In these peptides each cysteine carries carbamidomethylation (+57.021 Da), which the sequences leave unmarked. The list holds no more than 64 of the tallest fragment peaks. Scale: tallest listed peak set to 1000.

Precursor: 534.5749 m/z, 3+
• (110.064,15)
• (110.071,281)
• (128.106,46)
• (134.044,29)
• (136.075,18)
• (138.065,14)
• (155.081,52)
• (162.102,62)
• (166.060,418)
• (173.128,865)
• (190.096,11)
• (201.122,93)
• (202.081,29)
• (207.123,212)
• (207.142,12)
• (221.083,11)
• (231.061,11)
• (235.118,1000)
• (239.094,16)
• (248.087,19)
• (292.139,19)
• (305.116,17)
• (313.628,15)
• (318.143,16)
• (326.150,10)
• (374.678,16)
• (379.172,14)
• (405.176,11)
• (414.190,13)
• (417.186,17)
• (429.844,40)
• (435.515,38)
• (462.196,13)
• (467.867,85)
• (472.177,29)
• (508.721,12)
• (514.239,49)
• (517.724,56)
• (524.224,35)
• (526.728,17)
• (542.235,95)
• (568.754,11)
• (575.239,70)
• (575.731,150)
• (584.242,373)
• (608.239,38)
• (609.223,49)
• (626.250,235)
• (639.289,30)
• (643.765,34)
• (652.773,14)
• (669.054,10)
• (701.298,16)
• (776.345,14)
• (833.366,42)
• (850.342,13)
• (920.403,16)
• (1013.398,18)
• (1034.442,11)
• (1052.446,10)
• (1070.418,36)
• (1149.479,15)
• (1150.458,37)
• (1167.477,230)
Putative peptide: SIPHPGYSHPGHSNN(+0.98) (confidence 0.65) or SIPHPGYSHPGHSN(+0.98)N (confidence 0.30)
Positional isomers that this scan does not fully resolve.
Ions assigned, assuming the first:
m/z 235.118: int PH
m/z 173.128: a2+
m/z 584.242: y11++
m/z 110.071: imm(H)
m/z 626.250: y6+
m/z 1167.477: y11+
m/z 207.123: int PH-CO
m/z 575.731: y11-NH3++
m/z 542.235: int PGYSH
m/z 201.122: b2+
m/z 467.867: y13+++
m/z 575.239: y11-H2O++
m/z 155.081: int PG
m/z 609.223: y6-NH3+
m/z 608.239: y6-H2O+
m/z 435.515: y12+++
m/z 1150.458: y11-NH3+
m/z 1070.418: y10+
m/z 643.765: y12-H2O++
m/z 639.289: int PHPGYS
m/z 134.044: y1+
m/z 202.081: int SN
m/z 472.177: y4+
m/z 292.139: int HPG
m/z 248.087: y2+
m/z 136.075: imm(Y)
m/z 1013.398: y9+
m/z 305.116: y6-NH3++
m/z 701.298: y13++
m/z 318.143: int PGY
m/z 313.628: y6++
m/z 1149.479: y11-H2O+
m/z 652.773: y12++
m/z 379.172: int SHPG
m/z 850.342: y8+
m/z 405.176: int PGYS
m/z 231.061: y2-NH3+

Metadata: organism=Homo sapiens. The peptide ions were fragmented by HCD.